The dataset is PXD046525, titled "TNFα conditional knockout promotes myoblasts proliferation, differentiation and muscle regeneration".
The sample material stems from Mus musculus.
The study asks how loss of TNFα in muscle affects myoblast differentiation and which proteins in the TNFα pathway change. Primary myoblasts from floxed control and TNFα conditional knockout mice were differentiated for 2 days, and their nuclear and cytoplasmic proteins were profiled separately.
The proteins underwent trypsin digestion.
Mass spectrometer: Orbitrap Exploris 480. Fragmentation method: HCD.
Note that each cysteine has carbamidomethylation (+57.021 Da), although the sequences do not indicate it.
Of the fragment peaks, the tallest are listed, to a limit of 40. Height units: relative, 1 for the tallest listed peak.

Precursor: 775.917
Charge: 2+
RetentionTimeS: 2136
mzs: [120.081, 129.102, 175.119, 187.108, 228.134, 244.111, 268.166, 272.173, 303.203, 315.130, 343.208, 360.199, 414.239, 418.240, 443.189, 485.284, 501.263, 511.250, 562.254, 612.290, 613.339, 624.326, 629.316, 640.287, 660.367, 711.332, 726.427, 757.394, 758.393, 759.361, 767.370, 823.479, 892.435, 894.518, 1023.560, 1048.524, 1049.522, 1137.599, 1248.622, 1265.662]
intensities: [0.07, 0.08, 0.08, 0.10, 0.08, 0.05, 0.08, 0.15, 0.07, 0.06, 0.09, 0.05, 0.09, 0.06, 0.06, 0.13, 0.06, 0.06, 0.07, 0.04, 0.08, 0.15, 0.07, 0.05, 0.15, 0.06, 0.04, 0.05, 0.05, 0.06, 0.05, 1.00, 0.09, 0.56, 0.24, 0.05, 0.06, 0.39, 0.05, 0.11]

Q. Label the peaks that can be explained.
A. 823.479 [y8]; 894.518 [y9]; 1137.599 [b11]; 1023.560 [y10]; 272.173 [y2]; 624.326 [y12-18^2]; 485.284 [y5]; 1265.662 [y12]; 187.108 [b2]; 414.239 [b4]; 343.208 [y3]; 613.339 [y6]; 268.166 [b3-18]; 175.119 [y1]; 228.134 [internal VQ]; 315.130 [internal NEA]; 443.189 [internal QNEA]; 711.332 [b7-17]; 511.250 [b5-17]; 1049.522 [b10-17]; 726.427 [y7]

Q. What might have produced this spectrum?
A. VSVQNEAPLQAAAPR
Reliability: 99%

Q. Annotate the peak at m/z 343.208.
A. Assignment for m/z 343.208: y3, i.e. the last 3 residues (APR), charge 1+.

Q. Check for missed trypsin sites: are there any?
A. Missed cleavages: none.

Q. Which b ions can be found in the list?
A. b2, b4 and b11.

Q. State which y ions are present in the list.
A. y1, y2, y3, y5, y6, y7, y8, y9, y10 and y12.